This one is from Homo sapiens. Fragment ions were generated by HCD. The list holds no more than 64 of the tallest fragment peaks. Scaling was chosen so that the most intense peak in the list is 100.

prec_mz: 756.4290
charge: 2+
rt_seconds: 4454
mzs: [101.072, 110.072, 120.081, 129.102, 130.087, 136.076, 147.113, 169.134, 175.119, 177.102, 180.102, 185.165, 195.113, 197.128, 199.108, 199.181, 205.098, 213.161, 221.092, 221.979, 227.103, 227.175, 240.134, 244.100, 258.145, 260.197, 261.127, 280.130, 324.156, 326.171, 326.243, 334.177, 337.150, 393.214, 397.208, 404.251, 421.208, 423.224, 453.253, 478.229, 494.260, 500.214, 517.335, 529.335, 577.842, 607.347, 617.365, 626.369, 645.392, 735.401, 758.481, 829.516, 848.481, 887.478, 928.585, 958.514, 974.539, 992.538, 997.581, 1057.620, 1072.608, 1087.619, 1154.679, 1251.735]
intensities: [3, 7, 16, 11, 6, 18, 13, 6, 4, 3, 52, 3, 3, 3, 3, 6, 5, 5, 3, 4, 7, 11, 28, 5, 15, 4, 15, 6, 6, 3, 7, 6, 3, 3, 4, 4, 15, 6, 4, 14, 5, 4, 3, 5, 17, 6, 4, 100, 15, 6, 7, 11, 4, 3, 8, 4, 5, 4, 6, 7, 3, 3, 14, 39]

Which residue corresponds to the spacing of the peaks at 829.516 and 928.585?
That is a gap of 99.069, so it matches valine (V) (residue mass 99.068).

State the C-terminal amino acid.
K, that is, lysine.

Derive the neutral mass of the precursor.
1510.843 Da, obtained as 2 × (m/z − 1.00728).

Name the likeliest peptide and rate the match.
* IM(ox)PPEVAIGALGSIK, 99%

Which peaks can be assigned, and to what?
129.102 y1-H2O | 130.087 y1-NH3 | 147.113 y1 | 195.113 int(PP) | 197.128 b2-CH4SO | 199.108 int(PE-CO) | 227.103 int(PE) | 240.134 int(LGS-H2O) | 258.145 int(LGS) | 260.197 y2 | 261.127 b2 | 324.156 int(PPE) | 326.171 int(PEV) | 397.208 int(PEVA) | 404.251 y4 | 423.224 int(PPEV) | 494.260 int(PPEVA) | 517.335 y5 | 577.842 y12²⁺ | 607.347 int(PPEVAI) | 617.365 y13-H2O²⁺ | 626.369 y13²⁺ | 645.392 y7 | 758.481 y8 | 829.516 y9 | 928.585 y10 | 1057.620 y11 | 1154.679 y12 | 1251.735 y13
Probable co-eluting peptide: LLVILATEQPLTAK/2 at m/z 755.47, with 227.175 b2 | 326.243 b3 | 529.335 y5 | 887.478 y8 | 958.514 y9